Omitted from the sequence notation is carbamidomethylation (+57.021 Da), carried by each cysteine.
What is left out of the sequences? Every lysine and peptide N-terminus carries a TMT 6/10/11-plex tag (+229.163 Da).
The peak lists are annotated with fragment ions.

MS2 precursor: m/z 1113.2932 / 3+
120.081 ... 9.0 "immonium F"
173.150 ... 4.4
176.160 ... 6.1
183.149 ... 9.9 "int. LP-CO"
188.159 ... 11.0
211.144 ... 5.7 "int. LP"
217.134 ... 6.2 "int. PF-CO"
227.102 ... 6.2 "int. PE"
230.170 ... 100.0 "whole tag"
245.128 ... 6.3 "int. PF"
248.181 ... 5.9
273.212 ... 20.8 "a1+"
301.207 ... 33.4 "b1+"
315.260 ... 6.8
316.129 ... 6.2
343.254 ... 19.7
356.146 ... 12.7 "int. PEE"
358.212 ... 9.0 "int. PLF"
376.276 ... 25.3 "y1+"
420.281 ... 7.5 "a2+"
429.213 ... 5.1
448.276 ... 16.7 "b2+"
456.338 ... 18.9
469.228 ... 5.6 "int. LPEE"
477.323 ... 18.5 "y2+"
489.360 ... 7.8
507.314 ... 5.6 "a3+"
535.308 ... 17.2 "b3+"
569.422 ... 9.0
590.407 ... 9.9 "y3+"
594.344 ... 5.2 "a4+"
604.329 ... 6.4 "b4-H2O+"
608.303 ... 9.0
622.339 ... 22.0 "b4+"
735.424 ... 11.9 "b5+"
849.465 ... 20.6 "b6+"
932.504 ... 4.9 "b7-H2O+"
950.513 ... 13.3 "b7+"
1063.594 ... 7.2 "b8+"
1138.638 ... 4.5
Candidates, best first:
1. AFSSLNTLPEELRPFVPLFCTVLTK (90%)
Modified residues: only the fixed ones
Calculated mass: 3336.8562 Da
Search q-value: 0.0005
Taxon: Rattus norvegicus
Measured neutral mass: 3336.858 Da
Order not fixed by the main ion series: P9-V22

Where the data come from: Species sampled: Rattus norvegicus. Experimental condition: material: whole brain. The protein sample was treated with trypsin for digestion. Instrument: Orbitrap Fusion (fragmentation by HCD).